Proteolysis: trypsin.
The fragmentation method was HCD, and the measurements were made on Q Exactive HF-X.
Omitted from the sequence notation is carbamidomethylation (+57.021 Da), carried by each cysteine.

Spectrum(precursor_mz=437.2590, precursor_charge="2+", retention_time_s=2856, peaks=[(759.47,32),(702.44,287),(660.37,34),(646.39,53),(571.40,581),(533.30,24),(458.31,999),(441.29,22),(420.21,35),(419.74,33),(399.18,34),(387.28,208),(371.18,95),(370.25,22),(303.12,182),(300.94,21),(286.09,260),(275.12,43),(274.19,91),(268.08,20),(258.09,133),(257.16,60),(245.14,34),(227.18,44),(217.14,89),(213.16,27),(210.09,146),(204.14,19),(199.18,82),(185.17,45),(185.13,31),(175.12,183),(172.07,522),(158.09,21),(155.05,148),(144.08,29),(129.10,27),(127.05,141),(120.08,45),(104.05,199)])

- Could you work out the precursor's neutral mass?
  Taking the proton mass 1.00728 off the m/z and then multiplying by 2 gives 872.503 Da.

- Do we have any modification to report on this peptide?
  No, there is none to report.

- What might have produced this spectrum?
  1. GNMLALVR | 99%

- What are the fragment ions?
  M immonium at 104.05, a2+ at 144.08, b2-NH3+ at 155.05, y1-NH3+ at 158.09, b2+ at 172.07, y1+ at 175.12, internal-LA at 185.13, internal-LV-CO at 185.17, internal-LV at 213.16, internal-ML-CO at 217.14, internal-ML at 245.14, y2-NH3+ at 257.16, y2+ at 274.19, a3+ at 275.12, b3-NH3+ at 286.09, b3+ at 303.12, y3-NH3+ at 370.25, y3+ at 387.28, b4-NH3+ at 399.18, y4-NH3+ at 441.29, y4+ at 458.31, y5+ at 571.40, y6+ at 702.44

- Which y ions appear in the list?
  y1, y2, y3, y4, y5 and y6.

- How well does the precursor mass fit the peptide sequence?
  The theoretical value, m/z 437.2524, yields a relative error of +15.1 ppm.

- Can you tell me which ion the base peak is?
  You are looking at y4+ at m/z 458.31, which corresponds to the last 4 residues (ALVR), charge 1+.